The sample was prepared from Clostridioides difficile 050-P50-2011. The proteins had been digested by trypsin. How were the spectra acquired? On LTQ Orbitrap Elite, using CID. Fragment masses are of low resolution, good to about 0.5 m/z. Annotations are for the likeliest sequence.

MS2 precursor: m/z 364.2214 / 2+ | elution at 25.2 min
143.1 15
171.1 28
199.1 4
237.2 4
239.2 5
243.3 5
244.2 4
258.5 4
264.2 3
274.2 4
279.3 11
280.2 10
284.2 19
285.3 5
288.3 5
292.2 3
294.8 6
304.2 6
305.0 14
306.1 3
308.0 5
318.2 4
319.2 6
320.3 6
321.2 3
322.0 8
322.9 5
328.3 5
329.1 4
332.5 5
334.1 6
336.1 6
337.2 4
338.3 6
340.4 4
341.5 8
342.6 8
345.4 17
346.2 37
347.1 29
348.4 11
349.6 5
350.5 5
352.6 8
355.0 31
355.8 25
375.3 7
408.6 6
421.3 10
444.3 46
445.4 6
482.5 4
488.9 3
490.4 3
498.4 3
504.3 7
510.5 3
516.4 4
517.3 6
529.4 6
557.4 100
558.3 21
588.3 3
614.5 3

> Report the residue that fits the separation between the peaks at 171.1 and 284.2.
Gap 113.1: leucine or isoleucine (L/I), residue mass 113.1.

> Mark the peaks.
444.3 is y4, 557.4 is y5, 279.3 is y5(2+), 171.1 is b2, 284.2 is b3, 143.1 is a2, 355.0 is p-H2O(2+), 445.4 is y4 M+1, 558.3 is y5 M+1

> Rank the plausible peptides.
AVLPEAK
Certainty: very likely

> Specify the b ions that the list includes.
b2 and b3.